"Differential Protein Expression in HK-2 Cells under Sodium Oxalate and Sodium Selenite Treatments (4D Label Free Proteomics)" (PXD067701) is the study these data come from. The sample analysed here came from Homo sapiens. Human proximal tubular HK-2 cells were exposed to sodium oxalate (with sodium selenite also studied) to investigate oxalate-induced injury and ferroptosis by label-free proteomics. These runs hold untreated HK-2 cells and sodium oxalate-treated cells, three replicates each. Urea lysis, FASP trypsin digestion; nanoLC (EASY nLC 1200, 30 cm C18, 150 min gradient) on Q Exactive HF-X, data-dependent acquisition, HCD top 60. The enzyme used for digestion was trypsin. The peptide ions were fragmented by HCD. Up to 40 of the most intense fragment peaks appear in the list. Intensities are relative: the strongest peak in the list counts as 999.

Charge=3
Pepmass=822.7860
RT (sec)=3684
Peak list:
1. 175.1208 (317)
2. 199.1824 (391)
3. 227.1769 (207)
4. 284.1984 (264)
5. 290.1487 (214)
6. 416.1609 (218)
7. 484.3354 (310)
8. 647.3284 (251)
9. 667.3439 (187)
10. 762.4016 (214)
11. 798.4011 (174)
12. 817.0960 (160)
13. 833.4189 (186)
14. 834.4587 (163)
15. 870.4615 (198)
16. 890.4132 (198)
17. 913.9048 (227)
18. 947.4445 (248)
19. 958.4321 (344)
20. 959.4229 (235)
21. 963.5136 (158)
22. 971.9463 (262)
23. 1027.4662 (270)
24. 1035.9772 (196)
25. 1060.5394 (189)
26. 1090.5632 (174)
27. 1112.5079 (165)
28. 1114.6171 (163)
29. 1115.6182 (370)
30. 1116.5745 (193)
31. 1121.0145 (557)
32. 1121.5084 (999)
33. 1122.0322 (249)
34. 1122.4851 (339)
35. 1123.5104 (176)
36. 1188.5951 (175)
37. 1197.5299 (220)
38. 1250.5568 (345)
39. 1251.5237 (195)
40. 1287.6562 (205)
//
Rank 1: RLDIDEKPLVVQLNWNKDDR
ID confidence: 0.90
Modifications: none; Share of listed intensity explained: 13%; Backbone bonds with an ion: 5 of 19; Neutral mass: 2465.336 Da
Matched peaks:
y1	175.1208
y2	290.1487
y7	947.4445
y18-17^2+	1090.5632
y9	1188.5951
y10	1287.6562